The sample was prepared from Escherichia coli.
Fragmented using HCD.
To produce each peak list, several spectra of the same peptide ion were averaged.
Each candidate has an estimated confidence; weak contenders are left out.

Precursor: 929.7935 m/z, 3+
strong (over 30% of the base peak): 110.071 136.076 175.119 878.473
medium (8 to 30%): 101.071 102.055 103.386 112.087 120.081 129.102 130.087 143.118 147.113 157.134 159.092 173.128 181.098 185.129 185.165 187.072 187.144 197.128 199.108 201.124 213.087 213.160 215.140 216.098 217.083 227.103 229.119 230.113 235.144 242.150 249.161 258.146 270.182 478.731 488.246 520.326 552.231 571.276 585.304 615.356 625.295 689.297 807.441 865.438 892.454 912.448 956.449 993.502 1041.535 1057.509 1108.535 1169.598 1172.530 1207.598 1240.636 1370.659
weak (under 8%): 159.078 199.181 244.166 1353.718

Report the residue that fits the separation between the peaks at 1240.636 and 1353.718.
With a residue mass of 113.084, leucine or isoleucine (L/I) matches the gap of 113.082.

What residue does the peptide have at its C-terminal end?
Lysine, written K.

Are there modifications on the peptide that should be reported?
Yes. The peptide carries the following: oxidation on M22.

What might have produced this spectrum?
IVGIHTEGAYQAIYVDTPGLHM(+15.99)EEK
Posterior probability: 99%

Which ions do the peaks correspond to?
147.113,y(1)
552.231,y(4)
689.297,y(5)
956.449,y(8)
478.731,y(8)^2
1057.509,y(9)
1172.530,y(10)
213.160,b(2)
270.182,b(3)
520.326,b(5)
807.441,b(8)
878.473,b(9)
1041.535,b(10)
1169.598,b(11)
585.304,b(11)^2
1240.636,b(12)
1353.718,b(13)
993.502,b(19)^2
129.102,y(1)-18
130.087,y(1)-17
258.146,y(2)-18
625.295,y(5)-64
892.454,y(8)-64
1108.535,y(10)-64
1207.598,y(11)-64
1370.659,y(12)-64
185.165,a(2)
157.134,int(AI-28)
159.078,int(EG-28)
181.098,int(TP-18)
185.129,int(AI)
187.072,int(EG)
199.108,int(TP)
217.083,int(DT)
101.071,immonium Q
102.055,immonium E
110.071,immonium H
136.076,immonium Y

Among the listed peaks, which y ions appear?
y1, y4, y5, y8, y9 and y10.

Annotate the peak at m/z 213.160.
At m/z 213.160: b(2), corresponding to the first 2 residues (IV), charge 1+.

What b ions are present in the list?
b2, b3, b5, b8, b9, b10, b11, b12, b13 and b19.